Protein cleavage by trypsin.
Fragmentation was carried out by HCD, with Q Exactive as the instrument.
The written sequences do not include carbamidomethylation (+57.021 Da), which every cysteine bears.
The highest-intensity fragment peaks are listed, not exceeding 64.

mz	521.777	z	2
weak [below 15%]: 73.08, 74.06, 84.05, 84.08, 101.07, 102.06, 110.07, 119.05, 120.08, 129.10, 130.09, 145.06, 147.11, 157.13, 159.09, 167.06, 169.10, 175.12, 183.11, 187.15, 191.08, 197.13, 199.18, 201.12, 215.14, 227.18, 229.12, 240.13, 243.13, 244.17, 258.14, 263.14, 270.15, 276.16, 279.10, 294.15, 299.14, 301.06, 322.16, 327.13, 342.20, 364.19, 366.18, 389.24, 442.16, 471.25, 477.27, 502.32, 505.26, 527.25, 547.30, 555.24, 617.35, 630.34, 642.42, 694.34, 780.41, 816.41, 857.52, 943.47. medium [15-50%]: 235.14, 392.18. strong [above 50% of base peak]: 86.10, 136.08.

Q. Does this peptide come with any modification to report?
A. Modifications to report: none.

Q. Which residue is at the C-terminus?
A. Lysine [K].

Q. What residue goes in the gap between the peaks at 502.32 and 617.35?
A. The residue mass of aspartate (D) is 115.03, which matches the gap of 115.03.

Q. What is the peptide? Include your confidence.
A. VYYDLLEK
How sure: high
Other possibilities: none close

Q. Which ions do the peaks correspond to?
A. E-H2O immonium = 84.05, K-NH3 immonium = 84.08, L/I immonium = 86.10, E immonium = 102.06, y1-H2O = 129.10, y1-NH3 = 130.09, Y immonium = 136.08, y1 = 147.11, int(LL-CO) = 199.18, int(DL-CO) = 201.12, int(LE-CO) = 215.14, int(LL) = 227.18, int(DL) = 229.12, a2 = 235.14, int(LE) = 243.13, y2-H2O = 258.14, b2 = 263.14, y2 = 276.16, int(YD) = 279.10, int(YY-CO) = 299.14, int(YY) = 327.13, int(DLL) = 342.20, y3 = 389.24, int(YDL) = 392.18, int(YYD) = 442.16, int(DLLE) = 471.25, y4 = 502.32, int(YDLL) = 505.26, int(YYDL) = 555.24, y5 = 617.35, y6 = 780.41

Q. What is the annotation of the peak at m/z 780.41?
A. m/z 780.41 = y6; the last 6 residues (YDLLEK), charge 1+.

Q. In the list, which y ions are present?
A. y1, y2, y3, y4, y5 and y6.

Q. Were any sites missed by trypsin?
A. Missed cleavages: none.